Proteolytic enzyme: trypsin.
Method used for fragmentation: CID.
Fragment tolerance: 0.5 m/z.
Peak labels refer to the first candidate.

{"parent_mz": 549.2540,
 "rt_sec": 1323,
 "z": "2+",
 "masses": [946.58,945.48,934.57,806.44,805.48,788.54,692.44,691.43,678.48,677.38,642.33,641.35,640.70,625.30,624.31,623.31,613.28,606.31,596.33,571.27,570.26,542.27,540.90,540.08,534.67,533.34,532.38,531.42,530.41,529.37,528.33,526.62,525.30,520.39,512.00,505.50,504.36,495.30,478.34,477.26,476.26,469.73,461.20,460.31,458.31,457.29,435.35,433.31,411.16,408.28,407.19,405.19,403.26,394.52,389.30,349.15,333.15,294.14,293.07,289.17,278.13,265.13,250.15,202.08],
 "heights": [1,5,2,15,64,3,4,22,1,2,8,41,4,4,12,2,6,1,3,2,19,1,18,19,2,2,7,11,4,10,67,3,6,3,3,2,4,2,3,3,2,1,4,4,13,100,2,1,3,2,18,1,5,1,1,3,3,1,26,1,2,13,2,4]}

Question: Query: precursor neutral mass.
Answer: 1096.493 Da = 2 × (m/z − 1.00728).

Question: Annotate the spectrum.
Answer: 289.17 [y2]; 457.29 [y4]; 528.33 [y5]; 691.43 [y6]; 805.48 [y7]; 403.26 [y7^2+]; 293.07 [b2]; 407.19 [b3]; 570.26 [b4]; 641.35 [b5]; 623.31 [b5-18]; 624.31 [b5-17]; 265.13 [a2]; 613.28 [a5]; 540.08 [precursor-18^2+]; 408.28 [b3 isotope]; 458.31 [y4 isotope]; 529.37 [y5 isotope]; 571.27 [b4 isotope]; 625.30 [b5-17 isotope]; 642.33 [b5 isotope]; 692.44 [y6 isotope]; 806.44 [y7 isotope]

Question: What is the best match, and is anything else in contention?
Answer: YENYAPANR
Reliability: very strong
Lower-ranked matches: n/a